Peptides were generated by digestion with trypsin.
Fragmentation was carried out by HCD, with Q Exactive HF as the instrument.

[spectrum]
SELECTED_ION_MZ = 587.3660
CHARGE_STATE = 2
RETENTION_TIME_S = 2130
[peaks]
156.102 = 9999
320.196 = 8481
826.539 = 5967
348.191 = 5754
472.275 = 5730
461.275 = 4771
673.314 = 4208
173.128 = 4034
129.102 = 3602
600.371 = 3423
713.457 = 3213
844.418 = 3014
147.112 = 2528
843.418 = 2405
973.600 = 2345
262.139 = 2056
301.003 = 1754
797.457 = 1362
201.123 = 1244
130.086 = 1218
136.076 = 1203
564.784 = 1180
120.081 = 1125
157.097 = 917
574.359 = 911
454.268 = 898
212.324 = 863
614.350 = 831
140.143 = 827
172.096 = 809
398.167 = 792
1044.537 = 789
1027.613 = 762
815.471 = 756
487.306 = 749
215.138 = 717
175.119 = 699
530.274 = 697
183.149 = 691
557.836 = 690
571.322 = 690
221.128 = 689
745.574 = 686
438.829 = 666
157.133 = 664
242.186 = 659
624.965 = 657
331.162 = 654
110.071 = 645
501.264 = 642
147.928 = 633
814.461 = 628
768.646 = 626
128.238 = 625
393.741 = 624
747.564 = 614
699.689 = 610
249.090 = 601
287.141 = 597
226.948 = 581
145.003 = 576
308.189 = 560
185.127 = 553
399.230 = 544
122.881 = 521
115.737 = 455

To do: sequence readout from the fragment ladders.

At charge 2+, a precursor m/z of 587.3660 gives a neutral mass of 1172.717 Da.

y series, C-terminal end first, starting from the mass of water plus a proton (19.018):
y1 147.112: +128.094 = K
y2 262.139: +115.027 = D
y4 472.275: +210.136 = a mass that would fit L/I + P
y5 600.371: +128.096 = K
y6 713.457: +113.086 = L/I
y7 826.539: +113.082 = L/I
y8 973.600: +147.061 = F
Whole peptide (MH+) minus the last y ion: 200.12 = a mass that would fit L/I + S, or T + V

Here is the b series, read from the N-terminus and starting from a proton (1.007):
b? 348.191: +347.184 = a stretch that the mass alone does not identify
b? 461.275: +113.084 = L/I
b? 574.359: +113.084 = L/I
b? 1027.613: +453.254 = a stretch that the mass alone does not identify
Whole peptide (MH+, less water) minus the last b ion: 128.10 = K

Sequence with mass gaps: {200.12}FLLK{210.136}DK. Each L may be isoleucine.

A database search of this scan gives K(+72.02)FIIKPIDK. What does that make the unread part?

200.12: K(+72.02), 200.116 by calculation
210.136: PI, 210.137 by calculation
Its calculated mass is 1172.717 Da, and the precursor gives 1172.717.

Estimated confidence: 0.90
Fragment ions: {"147.112": "y1", "262.139": "y2", "472.275": "y4", "600.371": "y5", "713.457": "y6", "826.539": "y7", "973.600": "y8", "487.306": "y8^2", "348.191": "b2", "461.275": "b3", "574.359": "b4", "1027.613": "b8", "129.102": "y1-H2O", "130.086": "y1-NH3", "454.268": "y4-H2O", "331.162": "b2-NH3", "173.128": "a1", "320.196": "a2", "242.186": "internal IK", "120.081": "imm F"}